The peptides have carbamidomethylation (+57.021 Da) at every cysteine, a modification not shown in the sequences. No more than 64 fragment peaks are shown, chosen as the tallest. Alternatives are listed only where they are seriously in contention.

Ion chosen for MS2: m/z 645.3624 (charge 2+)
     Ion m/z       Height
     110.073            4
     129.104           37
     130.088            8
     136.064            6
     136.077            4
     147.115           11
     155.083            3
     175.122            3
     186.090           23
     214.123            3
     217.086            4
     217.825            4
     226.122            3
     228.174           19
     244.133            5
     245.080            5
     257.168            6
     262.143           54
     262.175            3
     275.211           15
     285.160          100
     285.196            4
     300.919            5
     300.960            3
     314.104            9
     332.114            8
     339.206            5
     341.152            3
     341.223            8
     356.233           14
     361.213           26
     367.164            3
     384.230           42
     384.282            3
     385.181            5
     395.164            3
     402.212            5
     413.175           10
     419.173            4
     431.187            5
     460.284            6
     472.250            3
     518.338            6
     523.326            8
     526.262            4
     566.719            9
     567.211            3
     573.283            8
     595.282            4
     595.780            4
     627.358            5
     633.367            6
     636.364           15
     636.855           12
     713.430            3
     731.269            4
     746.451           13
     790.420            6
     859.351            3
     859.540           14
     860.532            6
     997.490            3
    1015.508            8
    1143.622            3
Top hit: EDSVLLDKDKK (confident, 99%)
Precursor mass error: +17.7 ppm
Intensity explained: 29%
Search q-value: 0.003
Protein match: histidine kinase (walK, A0A1D2K437)
Residues: 143-153
Taxon: Brochothrix thermosphacta
Matched peaks: 147.115 y1; 275.211 y2; 518.338 y4; 633.367 y5; 746.451 y6; 859.540 y7; 523.326 y9^2+; 245.080 b2; 332.114 b3; 431.187 b4; 1015.508 b9; 129.104 y1-H2O; 130.088 y1-NH3; 314.104 b3-H2O; 413.175 b4-H2O; 526.262 b5-H2O; 997.490 b9-H2O; 217.086 a2; 636.855 p-NH3^2+

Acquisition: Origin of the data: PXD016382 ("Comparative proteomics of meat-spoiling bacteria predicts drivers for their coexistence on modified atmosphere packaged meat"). Experimental condition: material: bacterial cells; medium: meat simulation medium; time: exponential growth phase. Proteolysis: trypsin. Acquisition: HCD on Q Exactive HF-X.